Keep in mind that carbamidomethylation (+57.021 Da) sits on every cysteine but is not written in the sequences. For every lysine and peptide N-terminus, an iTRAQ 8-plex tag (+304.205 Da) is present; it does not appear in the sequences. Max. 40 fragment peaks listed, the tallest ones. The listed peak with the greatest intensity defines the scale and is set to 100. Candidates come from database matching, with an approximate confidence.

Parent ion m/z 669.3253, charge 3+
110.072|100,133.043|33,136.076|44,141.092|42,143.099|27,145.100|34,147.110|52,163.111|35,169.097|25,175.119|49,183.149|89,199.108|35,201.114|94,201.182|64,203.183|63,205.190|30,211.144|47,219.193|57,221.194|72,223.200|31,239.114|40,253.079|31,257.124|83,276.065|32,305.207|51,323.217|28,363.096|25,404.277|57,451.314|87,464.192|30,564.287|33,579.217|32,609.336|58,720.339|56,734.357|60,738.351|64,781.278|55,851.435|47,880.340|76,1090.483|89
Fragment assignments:
| m/z | ion |
|---|---|
| 257.124 | y2 +HT |
| 609.336 | y6 |
| 564.287 | b3 +SGD |
| 738.351 | b5 +SS |
| 851.435 | b6 +L |
| 239.114 | y2-H2O |
| 720.339 | b5-H2O |
| 363.096 | int(SCD) |
| 110.072 | H immonium |
| 133.043 | C(cam) immonium |
Suggested sequence: SGDSSLSCDALGPVVHT [75%]
Observed mass: 2004.954 Da

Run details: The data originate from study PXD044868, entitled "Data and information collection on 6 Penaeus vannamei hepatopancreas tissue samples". The sample originates from Penaeus vannamei. The sample: material: hepatopancreas; treatment: white spot syndrome virus infection; time: 12 h post infection. The digesting enzyme was trypsin. Acquired on Q Exactive HF.